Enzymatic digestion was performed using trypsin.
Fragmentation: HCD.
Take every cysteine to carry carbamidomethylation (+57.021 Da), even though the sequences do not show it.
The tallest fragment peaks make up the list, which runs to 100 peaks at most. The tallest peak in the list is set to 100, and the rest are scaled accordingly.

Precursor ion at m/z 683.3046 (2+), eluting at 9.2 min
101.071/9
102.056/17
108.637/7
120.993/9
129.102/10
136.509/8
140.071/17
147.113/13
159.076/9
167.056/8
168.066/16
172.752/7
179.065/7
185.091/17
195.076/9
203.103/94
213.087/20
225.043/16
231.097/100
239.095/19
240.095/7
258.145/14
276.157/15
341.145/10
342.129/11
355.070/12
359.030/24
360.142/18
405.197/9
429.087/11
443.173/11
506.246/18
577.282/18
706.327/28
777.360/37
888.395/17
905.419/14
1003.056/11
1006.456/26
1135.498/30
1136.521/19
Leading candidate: TEETQAEATEEK
Est. probability: 99%
Alternative assignments: nothing close
PTMs: none
Elemental formula: C54H88N14O27
Monoisotopic mass: 1364.5943 Da
Precursor error: +0.2 ppm
Cleavages seen: 10 of 11
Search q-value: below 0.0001
Peak identities: 147.113 [y1], 276.157 [y2], 405.197 [y3], 506.246 [y4], 577.282 [y5], 706.327 [y6], 777.360 [y7], 905.419 [y8], 1006.456 [y9], 1135.498 [y10], 231.097 [b2], 360.142 [b3], 129.102 [y1-H2O], 258.145 [y2-H2O], 888.395 [y8-NH3], 213.087 [b2-H2O], 342.129 [b3-H2O], 443.173 [b4-H2O], 203.103 [a2], 101.071 [Imm-Q], 102.056 [Imm-E]